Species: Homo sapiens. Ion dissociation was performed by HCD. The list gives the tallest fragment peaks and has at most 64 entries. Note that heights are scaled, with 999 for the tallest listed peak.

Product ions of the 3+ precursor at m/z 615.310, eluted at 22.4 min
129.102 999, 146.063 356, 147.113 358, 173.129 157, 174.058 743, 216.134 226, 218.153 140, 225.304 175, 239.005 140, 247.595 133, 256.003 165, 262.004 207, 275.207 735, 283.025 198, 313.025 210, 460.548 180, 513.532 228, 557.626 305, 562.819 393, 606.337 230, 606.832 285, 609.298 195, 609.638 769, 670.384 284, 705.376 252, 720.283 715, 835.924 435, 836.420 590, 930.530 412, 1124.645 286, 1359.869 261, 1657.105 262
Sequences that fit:
1) (+42.01)-MEDSKSPPPKATEEKK: secure
PTMs: acetylation on the N-terminus; Formula: C78H130N20O29S; Share of listed intensity explained: 75%; Observed mass: 1842.908 Da
Marked peaks: 129.10 -> y1-18; 146.06 -> a1; 147.11 -> y1; 174.06 -> b1; 216.13 -> internal-SK; 275.21 -> y2; 557.63 -> y15^3; 562.82 -> y10^2; 606.34 -> y11^2; 609.30 -> precursor-18^3; 609.64 -> precursor-17^3; 670.38 -> y12^2; 705.38 -> y6; 720.28 -> b6; 835.92 -> y15^2; 836.42 -> y15^2 isotope; 930.53 -> y8; 1124.65 -> y10